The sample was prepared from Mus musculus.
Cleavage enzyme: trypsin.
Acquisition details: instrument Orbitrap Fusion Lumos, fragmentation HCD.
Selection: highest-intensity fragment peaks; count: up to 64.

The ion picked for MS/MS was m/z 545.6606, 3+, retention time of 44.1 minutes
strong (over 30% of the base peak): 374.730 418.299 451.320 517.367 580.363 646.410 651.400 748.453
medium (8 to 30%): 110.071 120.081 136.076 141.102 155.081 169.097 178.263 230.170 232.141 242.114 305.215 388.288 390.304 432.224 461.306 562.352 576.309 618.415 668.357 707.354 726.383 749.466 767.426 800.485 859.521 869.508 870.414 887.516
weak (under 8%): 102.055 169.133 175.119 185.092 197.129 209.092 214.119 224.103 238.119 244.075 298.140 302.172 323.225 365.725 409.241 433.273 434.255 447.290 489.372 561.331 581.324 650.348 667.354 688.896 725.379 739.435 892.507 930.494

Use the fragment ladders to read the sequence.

The precursor sits at m/z 545.6606 with charge 3+, so the neutral mass is 1633.960 Da.

For the y series, read from the C-terminus and start from water plus a proton (19.018):
y1 451.320: +432.302 = K(+304.21)
y2 580.363: +129.043 = E
y3 651.400: +71.037 = A
y4 748.453: +97.053 = P
y6 892.507: +144.054 = possibly G + S
Gap between the last y ion and the whole peptide (MH+): 742.46 = a stretch that the mass alone does not identify

b series, N-terminal end first, starting from the mass of a proton (1.007):
b1 418.299: +417.292 = L/I with the terminal +304.21
b2 517.367: +99.068 = V
b3 646.410: +129.043 = E
b5 800.485: +154.075 = possibly G + P
b6 887.516: +87.031 = S

Across the two ladders, b 646.410 to the complement of y 892.507: 97.06 = P
Across the two ladders, b 800.485 to the complement of y 892.507: 57.02 = G

The matching peptide is [TMTpro]-LVEPGSPAEK[TMTpro]; 1633.954 Da is its calculated mass. Note that the steps do not separate L from I.

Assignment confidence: firm
Peak labels: {"102.055": "immonium E", "141.102": "int(PA-28)", "155.081": "int(PG)", "169.097": "int(PA)", "185.092": "int(SP)", "224.103": "int(PGS-18)", "242.114": "int(PGS)", "298.140": "int(PAE)", "305.215": "intact tag", "365.725": "y4-18^2+", "374.730": "y4^2+", "390.304": "a1", "409.241": "y5-18^2+", "418.299": "b1", "451.320": "y1", "489.372": "a2", "517.367": "b2", "562.352": "y2-18", "580.363": "y2", "618.415": "a3", "646.410": "b3", "651.400": "y3", "748.453": "y4", "800.485": "b5", "859.521": "a6", "869.508": "b6-18", "887.516": "b6", "892.507": "y6"}